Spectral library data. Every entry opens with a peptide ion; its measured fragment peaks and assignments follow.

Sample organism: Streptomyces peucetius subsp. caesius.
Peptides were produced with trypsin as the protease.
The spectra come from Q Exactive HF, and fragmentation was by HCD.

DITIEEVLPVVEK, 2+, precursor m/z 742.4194
120.081 164
129.066 52
129.102 121 y(1)-H2O
136.076 48
141.102 62
143.118 70
147.113 88 y(1)
169.134 235 internal PV-CO
175.119 131
183.114 55
185.164 72
187.144 455 internal IT-CO
197.129 379 internal PV
201.124 916 a(2)
215.139 351 internal IT
225.124 52
229.118 590 b(2)
241.081 52 internal EE-H2O
242.148 50
243.134 149
258.145 132 y(2)-H2O
259.093 149 internal EE
276.157 145 y(2)
282.144 49
284.161 114
286.140 57
294.146 62
296.197 183 internal PVV
301.488 68
301.527 98
310.212 101 internal VLP
312.156 929 b(3)-H2O
312.196 62
330.166 427 b(3)
340.150 70 internal EEV-H2O
353.182 99
358.160 143 internal EEV
371.192 79
372.177 61 internal IEE
375.226 302 y(3)
397.244 155
409.279 81 internal VLPV
425.240 402 b(4)-H2O
443.251 81 b(4)
466.266 59
471.246 75 internal IEEV
472.289 294
538.329 78
554.284 67 b(5)-H2O
571.345 999 y(5)
572.356 231
583.343 64
657.370 177
684.433 303 y(6)
766.419 49
782.393 49 b(7)-H2O
783.502 204 y(7)
786.410 158
894.526 50 y(8)-H2O
912.545 255 y(8)
915.449 352
1041.583 460 y(9)
1154.658 99 y(10)
1255.712 57 y(11)
How sure: 0.99

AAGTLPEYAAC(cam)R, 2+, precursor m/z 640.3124
96.261 38
101.071 55
110.072 120
115.087 72 a(2)
120.049 32
129.102 96
136.076 47 imm(Y)
143.082 117 b(2)
158.093 39 y(1)-NH3
159.077 37 internal GT
173.129 87
175.119 148 y(1)
183.151 49 internal LP-CO
185.128 58
199.108 46 internal PE-CO
211.144 77 internal LP
212.103 110 internal AGT-H2O
227.104 66 internal PE
230.113 40 internal AGT
254.150 54
256.129 52
283.140 192 b(4)-H2O
296.923 34
297.193 46
301.151 67 b(4)
301.505 129
325.187 52
351.202 47
368.227 95
396.221 87 b(5)-H2O
415.774 42
430.266 34
433.694 101 y(7)++
477.223 52 y(4)
769.328 61 y(6)
806.343 46
866.382 999 y(7)
868.377 50
979.465 75 y(8)
How sure: 0.99

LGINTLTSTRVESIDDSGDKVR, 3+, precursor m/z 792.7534
171.113 284 b(2)
175.119 390 y(1)
183.113 104
185.165 121
198.088 101 internal NT-H2O
215.139 74 internal TL
216.099 205 internal NT
224.377 146
228.135 212 internal IN
230.096 76
239.175 88
258.090 109
284.196 155 b(3)
285.157 168 internal GIN
287.135 87
311.171 81 internal INT-H2O
329.181 148 internal INT
353.219 160
368.193 135
386.204 116 internal GINT
398.240 113 b(4)
402.284 674 y(3)
436.252 91
454.268 111
464.251 104
481.279 148 b(5)-H2O
482.268 100 b(5)-NH3
499.287 95 b(5)
558.371 105
574.333 84 y(5)
661.364 681 y(6)
673.400 130
678.354 93 b(13)-NH3++
686.849 396
775.388 90
776.391 424 y(7)
794.355 277
832.419 257 y(15)++
873.932 89 y(16)-H2O++
874.431 142 y(16)-NH3++
882.941 999 y(16)++
891.416 199 y(8)
930.972 107 y(17)-NH3++
939.485 674 y(17)++
981.001 77 y(18)-H2O++
981.494 110 y(18)-NH3++
989.488 102
990.006 586 y(18)++
1002.520 95
1038.018 264 y(19)-H2O++
1038.517 388 y(19)-NH3++
1047.031 678 y(19)++
1072.502 100
1091.539 207 y(10)
1102.558 83
1103.568 97 y(20)++
1104.535 154
1115.598 75
1123.558 96 y(21)-NH3++
1132.085 248 y(21)++
1318.644 117
1372.690 76
1373.698 92
1691.770 74
How sure: 0.99

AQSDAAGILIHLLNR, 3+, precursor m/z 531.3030
110.072 471 imm(H)
118.112 156
120.081 767
129.102 232
130.066 167
136.076 440
143.118 278
151.267 167
158.294 166
159.092 200
166.050 396
169.135 200
175.119 716 y(1)
183.077 824 b(2)-NH3
183.150 268
187.072 198 internal DA
200.104 669 b(2)
203.067 246 internal SD
211.145 260
215.140 214
225.684 403
225.705 211
240.434 171
258.521 178
274.102 400 internal SDA
301.509 332
326.697 322 y(5)++
385.133 207 b(4)-NH3
402.163 242 b(4)
402.246 441 y(3)
439.779 225 y(7)++
506.674 193
507.272 247
515.329 337 y(4)
583.400 429
652.393 999 y(5)
765.474 908 y(6)
878.559 958 y(7)
1048.664 430 y(9)
How sure: 0.99

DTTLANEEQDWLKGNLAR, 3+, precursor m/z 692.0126
143.118 102
147.112 236
150.055 110
159.091 118 imm(W)
169.097 111
169.133 159
171.149 999
175.119 645 y(1)
183.150 121
185.092 172
186.088 230
187.144 367
189.087 233 a(2)
191.118 111
199.071 403 b(2)-H2O
199.144 681
199.180 125
213.086 129
215.139 109
235.107 126
244.092 164
249.091 108
263.103 236
264.102 128
282.109 407
283.140 118
294.181 434
300.119 663 b(3)-H2O
301.498 321
312.227 170
318.143 128
365.218 175
373.137 102 internal NEE
413.201 164 b(4)-H2O
530.306 759 y(5)
631.306 123
658.402 475 y(6)
665.343 121 y(11)++
694.354 311
702.436 110
716.927 213
729.873 149 y(12)++
758.313 103
771.483 260 y(7)
781.407 119
787.387 128
790.947 127
800.492 139
822.406 277 y(14)++
827.366 143
827.880 183
879.442 148
883.912 129
891.454 220
916.493 107
917.485 228
940.454 140
957.562 235 y(8)
995.508 169
1050.648 109
1072.587 264 y(9)
1124.537 211
1200.643 113 y(10)
1329.695 134 y(11)
How sure: 0.99

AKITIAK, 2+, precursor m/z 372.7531
56.540 16
60.045 25
69.070 18
70.066 151
72.082 85
73.048 145
74.061 57 imm(T)
84.045 26
84.076 17
84.081 271 imm(K-NH3)
86.092 19
86.097 239 imm(L/I)
91.058 159
102.055 26
110.071 63
115.086 21
129.055 18
129.102 999 y(1)-H2O
130.086 77 y(1)-NH3
131.082 98
135.632 17
136.076 49
147.113 137 y(1)
155.118 33
157.097 28
158.092 25
159.076 59
159.091 17
173.091 26
175.119 92
183.113 37 b(2)-NH3
185.129 19
186.556 16
187.144 55
197.128 24
199.108 19
200.140 156 b(2)
215.139 83
218.150 161 y(2)
224.959 63
270.181 28
283.786 19
285.009 99
286.010 196
286.175 29 internal TIA
287.008 94
288.203 18
301.053 18
301.511 41
310.213 66 internal ITI-H2O
313.224 62 b(3)
328.224 23 internal ITI
328.723 40 y(6)-NH3++
331.233 47 y(3)
333.188 33
337.233 61 y(6)++
345.224 67
355.068 52
356.069 126
432.286 123 y(4)
458.305 31
473.793 17
545.366 144 y(5)
559.320 28
How sure: 0.99